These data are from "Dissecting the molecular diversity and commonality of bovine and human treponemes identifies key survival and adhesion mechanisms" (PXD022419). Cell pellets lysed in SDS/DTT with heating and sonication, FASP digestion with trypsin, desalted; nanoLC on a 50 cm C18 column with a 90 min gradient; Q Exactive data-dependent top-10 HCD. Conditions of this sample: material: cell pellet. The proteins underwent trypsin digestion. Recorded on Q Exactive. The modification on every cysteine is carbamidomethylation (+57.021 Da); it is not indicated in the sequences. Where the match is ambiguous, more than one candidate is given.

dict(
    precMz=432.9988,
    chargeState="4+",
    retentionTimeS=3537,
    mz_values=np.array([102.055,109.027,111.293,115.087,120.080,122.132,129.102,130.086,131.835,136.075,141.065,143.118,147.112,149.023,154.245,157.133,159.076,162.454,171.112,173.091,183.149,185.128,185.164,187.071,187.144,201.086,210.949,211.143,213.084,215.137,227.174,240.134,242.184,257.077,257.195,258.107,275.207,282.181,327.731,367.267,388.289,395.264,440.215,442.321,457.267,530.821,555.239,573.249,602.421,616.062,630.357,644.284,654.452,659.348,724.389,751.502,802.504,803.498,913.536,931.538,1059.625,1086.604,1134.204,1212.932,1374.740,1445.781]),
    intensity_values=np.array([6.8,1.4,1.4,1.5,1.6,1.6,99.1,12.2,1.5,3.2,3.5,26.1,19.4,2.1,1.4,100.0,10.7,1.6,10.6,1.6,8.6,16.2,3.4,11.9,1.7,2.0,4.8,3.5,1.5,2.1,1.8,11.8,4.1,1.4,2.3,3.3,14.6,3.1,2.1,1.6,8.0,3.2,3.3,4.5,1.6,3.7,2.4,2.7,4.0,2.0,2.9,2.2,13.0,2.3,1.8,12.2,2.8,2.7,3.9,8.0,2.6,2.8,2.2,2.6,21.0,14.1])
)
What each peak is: [(102.055, "imm. E"), (129.102, "y1-H2O"), (130.086, "y1-NH3"), (143.118, "int. VA-CO"), (147.112, "y1"), (157.133, "a2"), (159.076, "int. AD-CO"), (171.112, "int. VA"), (173.091, "int. AE-CO"), (185.128, "b2"), (187.071, "int. AD"), (187.144, "int. TL-CO"), (201.086, "int. AE"), (215.137, "int. TL"), (227.174, "int. LL"), (242.184, "int. LK"), (257.195, "y2-H2O"), (258.107, "int. ADA"), (275.207, "y2"), (388.289, "y3"), (457.267, "y8-H2O++"), (602.421, "y5"), (630.357, "y11++"), (802.504, "y7"), (913.536, "y8-H2O"), (931.538, "y8"), (1059.625, "y9"), (1374.740, "y12"), (1445.781, "y13")]
Candidates:
1) AIVADAEKEAETLLKK, probability 99%
Modifications: none
Chemical formula: C76H133N19O26
Calculated monoisotopic mass: 1727.9669 Da
Share of listed intensity explained: 77%
Cleavages seen: 11 of 15
Protein match: V-type proton ATPase subunit E (HMPREF9195_00221, A0AA87NSX1)
Position in protein: 37-52
Measured neutral mass: 1727.966 Da
Residues whose order the peaks leave open: A1-I2, A6-E7, A10-E11, T12-L13